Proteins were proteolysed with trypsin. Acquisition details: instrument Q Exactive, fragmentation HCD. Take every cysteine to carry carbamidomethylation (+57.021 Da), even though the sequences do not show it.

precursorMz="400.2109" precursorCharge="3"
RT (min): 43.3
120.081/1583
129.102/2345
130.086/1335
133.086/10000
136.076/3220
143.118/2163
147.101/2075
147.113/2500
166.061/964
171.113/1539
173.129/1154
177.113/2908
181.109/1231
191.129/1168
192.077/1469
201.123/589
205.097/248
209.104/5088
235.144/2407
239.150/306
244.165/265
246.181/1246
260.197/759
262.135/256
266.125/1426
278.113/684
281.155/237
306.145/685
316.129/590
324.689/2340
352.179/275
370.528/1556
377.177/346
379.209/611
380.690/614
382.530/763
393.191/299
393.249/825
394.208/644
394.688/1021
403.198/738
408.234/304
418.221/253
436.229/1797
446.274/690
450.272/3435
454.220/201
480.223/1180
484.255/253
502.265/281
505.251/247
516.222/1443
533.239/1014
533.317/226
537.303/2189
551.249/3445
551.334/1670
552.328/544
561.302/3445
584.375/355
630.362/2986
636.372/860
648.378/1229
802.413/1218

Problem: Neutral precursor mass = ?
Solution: 1197.611 Da, the result of (m/z minus 1.00728) times 3.

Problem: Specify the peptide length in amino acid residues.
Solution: Its length is 12 residues.

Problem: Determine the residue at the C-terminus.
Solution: K, lysine.

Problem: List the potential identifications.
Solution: AHGLGDPTGFVK
Match probability: 0.99
Other candidates: -

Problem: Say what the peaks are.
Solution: imm(F) (120.081) | y1-H2O (129.102) | y1-NH3 (130.086) | y1 (147.113) | a2 (181.109) | b2 (209.104) | y2 (246.181) | b3 (266.125) | int. TGF (306.145) | y6(2+) (324.689) | b4 (379.209) | y3 (393.249) | precursor-H2O(3+) (394.208) | b9-H2O(2+) (394.688) | int. PTGF (403.198) | a5 (408.234) | b5-H2O (418.221) | b5 (436.229) | y4 (450.272) | int. PTGFV (502.265) | y6-H2O (630.362) | y6 (648.378) | y8-H2O (802.413)

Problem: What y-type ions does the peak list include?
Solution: y1, y2, y3, y4 and y6.